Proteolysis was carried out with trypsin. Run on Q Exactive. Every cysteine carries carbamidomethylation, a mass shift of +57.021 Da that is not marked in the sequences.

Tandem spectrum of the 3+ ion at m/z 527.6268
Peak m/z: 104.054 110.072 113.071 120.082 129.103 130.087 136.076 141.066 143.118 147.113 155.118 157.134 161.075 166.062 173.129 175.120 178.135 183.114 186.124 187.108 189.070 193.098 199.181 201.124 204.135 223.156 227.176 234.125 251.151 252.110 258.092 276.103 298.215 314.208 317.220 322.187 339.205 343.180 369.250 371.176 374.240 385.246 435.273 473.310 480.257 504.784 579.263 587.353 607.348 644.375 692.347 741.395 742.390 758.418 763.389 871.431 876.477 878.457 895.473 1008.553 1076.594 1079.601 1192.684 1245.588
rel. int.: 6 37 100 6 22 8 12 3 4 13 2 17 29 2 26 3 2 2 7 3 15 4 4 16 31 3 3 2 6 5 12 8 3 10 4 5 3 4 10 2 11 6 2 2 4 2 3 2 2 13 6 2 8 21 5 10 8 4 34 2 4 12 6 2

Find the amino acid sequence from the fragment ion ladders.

With m/z 527.6268 and charge 3+, the precursor has a neutral mass of 1579.859 Da.

y ladder, starting at 19.018 for water plus a proton, read from the C-terminus:
y1 147.113: +128.095 = K
y2 204.135: +57.022 = G
y3 317.220: +113.085 = L/I
y4 374.240: +57.020 = G
y5 473.310: +99.070 = V
y 587.353: +114.043 = a gap consistent with N, or G + G
y 644.375: +57.022 = G
y 758.418: +114.043 = N
y 895.473: +137.055 = H
y 1008.553: +113.080 = L/I
y 1079.601: +71.048 = A
y 1192.684: +113.083 = L/I
Delta mass, final y ion to intact peptide (MH+): 388.18 = a gap that this step does not resolve

Reading the b ions from the N-terminus, with a proton (1.007) as the start:
b2 189.070: +188.063 = a gap that could be G + M, or S + T
b3 276.103: +87.033 = S

From b 276.103, y 1192.684 and the neutral mass: 113.09 = L/I

Result: [gap 188.063]SLLALHNG[gap 114.043]VGLGK, incomplete where a mass is shown. L = Leu or Ile.

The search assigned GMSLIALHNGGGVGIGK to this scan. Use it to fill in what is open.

188.063: GM, 188.062 by calculation
114.043: GG, 114.043 by calculation
Calculated mass 1579.850 Da; observed 1579.859 Da.

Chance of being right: 0.99
Interpreted peaks:
  104.054 M immonium
  110.072 H immonium
  129.103 y1-H2O
  130.087 y1-NH3
  147.113 y1
  161.075 a2
  173.129 SL-CO internal
  183.114 SL-H2O internal
  186.124 y2-H2O
  187.108 y2-NH3
  189.070 b2
  199.181 LI-CO internal
  201.124 SL internal
  204.135 y2
  223.156 LH-CO internal
  227.176 LI internal
  251.151 LH internal
  252.110 HN internal
  258.092 b3-H2O
  276.103 b3
  298.215 LIA internal
  314.208 SLI internal
  317.220 y3
  322.187 ALH internal
  371.176 b4-H2O
  374.240 y4
  385.246 SLIA internal
  435.273 IALH internal
  473.310 y5
  504.784 y11²⁺
  587.353 y7
  644.375 y8
  741.395 y9-NH3
  758.418 y9
  878.457 y10-NH3
  895.473 y10
  1008.553 y11
  1079.601 y12
  1192.684 y13